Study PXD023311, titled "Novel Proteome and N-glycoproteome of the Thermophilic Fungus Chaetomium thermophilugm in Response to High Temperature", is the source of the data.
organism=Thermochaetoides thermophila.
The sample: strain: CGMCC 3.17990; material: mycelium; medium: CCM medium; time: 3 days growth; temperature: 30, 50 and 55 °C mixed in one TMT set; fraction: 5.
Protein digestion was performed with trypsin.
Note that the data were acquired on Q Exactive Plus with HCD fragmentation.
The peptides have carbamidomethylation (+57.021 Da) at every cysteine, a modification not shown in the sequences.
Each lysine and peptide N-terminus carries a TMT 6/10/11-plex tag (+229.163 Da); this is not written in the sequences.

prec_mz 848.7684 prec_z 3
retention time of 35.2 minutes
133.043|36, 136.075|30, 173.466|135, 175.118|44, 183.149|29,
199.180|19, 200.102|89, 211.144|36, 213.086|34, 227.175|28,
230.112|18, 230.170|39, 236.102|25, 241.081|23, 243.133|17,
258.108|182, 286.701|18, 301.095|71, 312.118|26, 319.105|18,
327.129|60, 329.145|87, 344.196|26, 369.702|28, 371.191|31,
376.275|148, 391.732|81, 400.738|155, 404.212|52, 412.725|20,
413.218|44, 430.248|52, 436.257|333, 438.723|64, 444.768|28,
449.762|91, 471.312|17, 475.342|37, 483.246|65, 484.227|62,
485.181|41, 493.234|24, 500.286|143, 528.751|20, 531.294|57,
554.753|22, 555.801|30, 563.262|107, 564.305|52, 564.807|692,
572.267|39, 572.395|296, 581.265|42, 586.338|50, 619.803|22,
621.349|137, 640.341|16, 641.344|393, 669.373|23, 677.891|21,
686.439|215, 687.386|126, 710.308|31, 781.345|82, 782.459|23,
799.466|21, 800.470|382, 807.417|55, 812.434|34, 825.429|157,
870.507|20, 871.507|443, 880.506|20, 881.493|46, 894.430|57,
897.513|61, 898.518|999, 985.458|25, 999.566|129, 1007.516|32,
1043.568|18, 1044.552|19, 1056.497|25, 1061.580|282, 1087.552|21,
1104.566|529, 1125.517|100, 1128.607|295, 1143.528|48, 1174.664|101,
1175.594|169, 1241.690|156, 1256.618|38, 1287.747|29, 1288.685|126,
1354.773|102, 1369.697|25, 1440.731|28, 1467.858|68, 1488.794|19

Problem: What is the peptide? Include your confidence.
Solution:
1) EAPNPSCASLLAPLIAEFGSDR: 99%

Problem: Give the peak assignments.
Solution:
133.043 imm(C(cam))
175.118 y1
230.170 tag ion
301.095 internal SCA-H2O
319.105 internal SCA
430.248 b2
581.265 y5
641.344 b4
710.308 y6
781.345 y7
807.417 b6-H2O
825.429 b6
894.430 y8
985.458 b7
1007.516 y9
1056.497 b8
1104.566 y10
1125.517 b9-H2O
1143.528 b9
1175.594 y11
1256.618 b10
1288.685 y12
1369.697 b11
1440.731 b12
1488.794 y14

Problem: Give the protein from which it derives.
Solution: CDP-diacylglycerol--glycerol-3-phosphate 3-phosphatidyltransferase (CTHT_0027700, G0S776, Chaetomium thermophilum), residues 89 to 110.